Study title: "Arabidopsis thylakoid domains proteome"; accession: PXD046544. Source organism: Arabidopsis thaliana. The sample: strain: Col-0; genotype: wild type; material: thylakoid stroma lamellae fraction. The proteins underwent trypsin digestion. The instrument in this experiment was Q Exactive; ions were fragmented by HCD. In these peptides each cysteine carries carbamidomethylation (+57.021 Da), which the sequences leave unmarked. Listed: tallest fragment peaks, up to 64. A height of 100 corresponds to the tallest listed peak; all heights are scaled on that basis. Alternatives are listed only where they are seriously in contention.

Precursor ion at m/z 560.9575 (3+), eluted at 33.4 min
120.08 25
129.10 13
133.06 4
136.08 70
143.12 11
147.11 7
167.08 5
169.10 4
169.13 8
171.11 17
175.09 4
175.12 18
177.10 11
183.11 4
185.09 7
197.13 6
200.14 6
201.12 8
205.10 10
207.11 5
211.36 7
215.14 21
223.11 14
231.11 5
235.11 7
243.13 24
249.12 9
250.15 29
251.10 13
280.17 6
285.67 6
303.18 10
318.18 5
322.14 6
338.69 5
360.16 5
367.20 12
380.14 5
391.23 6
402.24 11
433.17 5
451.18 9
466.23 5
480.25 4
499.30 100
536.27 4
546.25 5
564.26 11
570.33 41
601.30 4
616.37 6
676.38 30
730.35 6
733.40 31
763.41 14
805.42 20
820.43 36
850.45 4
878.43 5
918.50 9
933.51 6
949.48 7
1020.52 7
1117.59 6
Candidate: IESYAPSLSYAPVGAR
Est. probability: 99%
Chemical formula: C76H117N19O24
Calculated mass: 1679.8519 Da
Precursor mass error: -0.7 ppm
Cleavages seen: 10 of 15
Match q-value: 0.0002
Protein match: Protein FLUORESCENT IN BLUE LIGHT, chloroplastic (FLU, Q940U6)
Position in protein: 173-188
Organism: Arabidopsis thaliana
Precursor neutral mass: 1679.851 Da
What each peak is:
- y1, 175.12
- y3, 303.18
- y4, 402.24
- y5, 499.30
- y5^2, 250.15
- y6, 570.33
- y6^2, 285.67
- y7, 733.40
- y7^2, 367.20
- y8, 820.43
- y9, 933.51
- y11, 1117.59
- b2, 243.13
- b5, 564.26
- b5-18, 546.25
- a2, 215.14
- a5, 536.27
- internal-PS-18, 167.08
- internal-AP, 169.10
- internal-PV-28, 169.13
- internal-SL-18, 183.11
- internal-PS, 185.09
- internal-PV, 197.13
- internal-SL, 201.12
- internal-YA-28, 207.11
- internal-SY-28, 223.11
- internal-YA, 235.11
- internal-SY, 251.10
- internal-SYA, 322.14
- internal-ESY, 380.14
- internal-ESYA, 451.18
- Y immonium, 136.08